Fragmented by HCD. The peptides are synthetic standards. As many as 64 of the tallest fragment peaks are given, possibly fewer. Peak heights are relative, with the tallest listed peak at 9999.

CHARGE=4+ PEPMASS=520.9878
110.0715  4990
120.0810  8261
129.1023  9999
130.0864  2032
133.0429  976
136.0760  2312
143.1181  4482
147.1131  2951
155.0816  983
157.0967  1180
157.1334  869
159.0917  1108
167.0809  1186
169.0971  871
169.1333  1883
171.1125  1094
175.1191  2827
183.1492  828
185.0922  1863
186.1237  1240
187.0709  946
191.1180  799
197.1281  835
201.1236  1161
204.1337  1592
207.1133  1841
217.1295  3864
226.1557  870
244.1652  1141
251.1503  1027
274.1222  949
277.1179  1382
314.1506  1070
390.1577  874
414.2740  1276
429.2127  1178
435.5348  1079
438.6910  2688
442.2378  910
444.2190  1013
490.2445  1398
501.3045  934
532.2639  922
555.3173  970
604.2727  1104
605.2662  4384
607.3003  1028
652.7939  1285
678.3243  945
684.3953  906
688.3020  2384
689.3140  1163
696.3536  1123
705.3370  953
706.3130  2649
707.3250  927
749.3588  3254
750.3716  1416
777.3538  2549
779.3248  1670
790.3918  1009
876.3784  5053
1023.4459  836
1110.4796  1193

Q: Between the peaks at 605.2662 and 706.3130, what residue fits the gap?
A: Gap of 101.0468 observed, consistent with residue mass 101.0477 for threonine (T).

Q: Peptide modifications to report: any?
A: Yes, as follows: carbamidomethylation on C14.

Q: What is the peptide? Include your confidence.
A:
1. RFGEDTAPPSFPSC[Carbamidomethyl]GHYR (confidence 99%)

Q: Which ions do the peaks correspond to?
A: [(175.1191, "y1"), (532.2639, "y4"), (779.3248, "y6"), (876.3784, "y7"), (438.6910, "y7++"), (1023.4459, "y8"), (1110.4796, "y9"), (604.2727, "y10++"), (652.7939, "y11++"), (435.5348, "y11+++"), (688.3020, "y12++"), (490.2445, "b4"), (605.2662, "b5"), (706.3130, "b6"), (777.3538, "b7"), (678.3243, "a6"), (749.3588, "a7"), (157.0967, "PS-CO internal"), (167.0809, "PS-H2O internal"), (169.0971, "AP internal"), (185.0922, "PS internal"), (187.0709, "GE internal"), (429.2127, "PPSF internal"), (110.0715, "H immonium"), (120.0810, "F immonium"), (133.0429, "C(cam) immonium"), (136.0760, "Y immonium")]

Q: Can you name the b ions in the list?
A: b4, b5, b6 and b7.